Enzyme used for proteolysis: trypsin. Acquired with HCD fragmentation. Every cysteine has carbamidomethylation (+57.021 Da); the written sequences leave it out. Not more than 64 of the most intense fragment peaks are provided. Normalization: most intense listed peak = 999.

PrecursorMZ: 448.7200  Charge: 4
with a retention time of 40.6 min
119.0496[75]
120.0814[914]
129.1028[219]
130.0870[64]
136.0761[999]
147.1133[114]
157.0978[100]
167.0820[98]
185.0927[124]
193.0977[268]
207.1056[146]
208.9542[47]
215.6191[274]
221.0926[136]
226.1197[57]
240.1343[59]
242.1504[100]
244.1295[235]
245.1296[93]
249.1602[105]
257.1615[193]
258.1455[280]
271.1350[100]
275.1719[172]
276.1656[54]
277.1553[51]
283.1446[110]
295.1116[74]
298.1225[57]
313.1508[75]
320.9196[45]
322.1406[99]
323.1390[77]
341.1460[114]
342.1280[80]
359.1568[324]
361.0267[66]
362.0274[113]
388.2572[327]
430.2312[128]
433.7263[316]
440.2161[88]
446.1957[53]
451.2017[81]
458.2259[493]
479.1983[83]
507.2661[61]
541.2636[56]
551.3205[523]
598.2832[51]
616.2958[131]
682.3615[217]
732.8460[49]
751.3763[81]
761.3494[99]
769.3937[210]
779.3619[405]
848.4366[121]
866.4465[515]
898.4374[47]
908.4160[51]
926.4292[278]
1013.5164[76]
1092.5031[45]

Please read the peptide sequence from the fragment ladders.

A precursor at m/z 448.7200 with charge 4+ means a neutral mass of 1790.851 Da.

The y ions, taken from the C-terminus, build up from water plus a proton (19.018):
y1 147.1133: +128.0955 = K
y2 275.1719: +128.0586 = Q
y3 388.2572: +113.0853 = L/I
y4 551.3205: +163.0633 = Y
y5 682.3615: +131.0410 = M
y6 769.3937: +87.0322 = S
y7 866.4465: +97.0528 = P
y8 1013.5164: +147.0699 = F
Subtracting the last y ion from MH+: 778.34 = a stretch that the mass alone does not identify

Start at 1.007 (a proton) and follow the b series from the N-terminus:
b2 244.1295: +243.1222 = a gap that fits D + K, or R + S (order open)
b3 359.1568: +115.0273 = D
b4 458.2259: +99.0691 = V
b6 616.2958: +158.0699 = a gap that fits A + S, or G + T (order open)
b7 779.3619: +163.0661 = Y
b8 926.4292: +147.0673 = F

What the steps support is [gap 243.1222]DV[gap 158.0699]YFPSMYLQK; they leave the rest open. L stands for leucine or isoleucine, which have the same mass.

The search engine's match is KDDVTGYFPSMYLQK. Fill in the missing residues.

- KD: calculated 243.122, observed 243.1222
- TG: calculated 158.069, observed 158.0699
Calculated mass 1790.855 Da; observed 1790.851 Da.

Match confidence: 99%
Explained peaks: 120.0814 = imm(F), 129.1028 = y1-H2O, 130.0870 = y1-NH3, 136.0761 = imm(Y), 147.1133 = y1, 157.0978 = int. PS-CO, 167.0820 = int. PS-H2O, 185.0927 = int. PS, 193.0977 = int. GY-CO, 221.0926 = int. GY, 226.1197 = b2-H2O, 242.1504 = int. LQ, 244.1295 = b2, 245.1296 = int. FP, 249.1602 = int. YL-CO, 257.1615 = y2-H2O, 258.1455 = y2-NH3, 271.1350 = b5-H2O^2, 275.1719 = y2, 276.1656 = y4^2, 277.1553 = int. YL, 295.1116 = int. MY, 322.1406 = int. TGY, 341.1460 = b3-H2O, 342.1280 = b3-NH3, 359.1568 = b3, 388.2572 = y3, 430.2312 = a4, 433.7263 = y7^2, 440.2161 = b4-H2O, 458.2259 = b4, 479.1983 = int. PSMY, 507.2661 = y8^2, 541.2636 = b5-H2O, 551.3205 = y4, 598.2832 = b6-H2O, 616.2958 = b6, 682.3615 = y5, 751.3763 = y6-H2O, 761.3494 = b7-H2O, 769.3937 = y6, 779.3619 = b7, 848.4366 = y7-H2O, 866.4465 = y7, 898.4374 = a8, 908.4160 = b8-H2O, 926.4292 = b8, 1013.5164 = y8, 1092.5031 = b10-H2O